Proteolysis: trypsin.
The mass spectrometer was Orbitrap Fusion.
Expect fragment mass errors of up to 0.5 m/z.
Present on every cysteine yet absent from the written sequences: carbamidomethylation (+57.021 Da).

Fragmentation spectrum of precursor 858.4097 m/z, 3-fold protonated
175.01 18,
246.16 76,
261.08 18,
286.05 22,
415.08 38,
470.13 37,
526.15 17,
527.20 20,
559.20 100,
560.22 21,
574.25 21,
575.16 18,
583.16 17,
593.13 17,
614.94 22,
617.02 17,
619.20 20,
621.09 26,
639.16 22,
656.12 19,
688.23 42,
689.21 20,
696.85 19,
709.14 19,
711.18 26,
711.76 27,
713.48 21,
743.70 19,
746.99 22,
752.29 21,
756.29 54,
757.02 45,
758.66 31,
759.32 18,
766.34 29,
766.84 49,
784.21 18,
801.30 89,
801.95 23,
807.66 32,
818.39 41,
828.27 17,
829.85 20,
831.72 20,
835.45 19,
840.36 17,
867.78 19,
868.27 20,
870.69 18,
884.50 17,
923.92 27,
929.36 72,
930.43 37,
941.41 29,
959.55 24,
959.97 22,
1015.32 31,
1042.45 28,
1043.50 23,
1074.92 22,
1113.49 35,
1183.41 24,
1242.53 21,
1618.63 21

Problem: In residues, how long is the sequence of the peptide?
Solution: The peptide has 23 residues.

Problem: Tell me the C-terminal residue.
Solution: R, that is, arginine.

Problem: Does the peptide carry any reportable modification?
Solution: No.

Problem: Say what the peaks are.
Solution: 175.01 = y1, 246.16 = y2, 286.05 = b3, 415.08 = y11(3+), 559.20 = y5, 560.22 = y5+i, 639.16 = b6-NH3, 656.12 = b6, 688.23 = y6, 689.21 = y6+i, 709.14 = b7-H2O, 752.29 = y13(2+), 766.34 = b14(2+), 784.21 = y7-NH3, 801.30 = y7, 801.95 = y21(3+), 840.36 = b8, 867.78 = y15(2+), 923.92 = y16(2+), 929.36 = y8, 930.43 = y8+i, 959.55 = y17(2+), 1042.45 = y9, 1043.50 = y9+i, 1113.49 = y10, 1242.53 = y11, 1618.63 = y14

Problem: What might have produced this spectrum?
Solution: IGDNQQAIDDCTEAIKLEPTDAR, probability 99%

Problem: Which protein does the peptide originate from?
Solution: Tetratricopeptide TPR_2 (Tery_3314, Q10ZA6), residues 1168 to 1190.

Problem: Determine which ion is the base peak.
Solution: Peak at m/z 559.20, assigned y5: the last 5 residues (PTDAR), charge 1+.

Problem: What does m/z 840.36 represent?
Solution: Peak at m/z 840.36, assigned b8: the first 8 residues (IGDNQQAI), charge 1+.

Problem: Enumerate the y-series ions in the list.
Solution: y1, y2, y5, y6, y7, y8, y9, y10, y11, y13, y14, y15, y16, y17 and y21.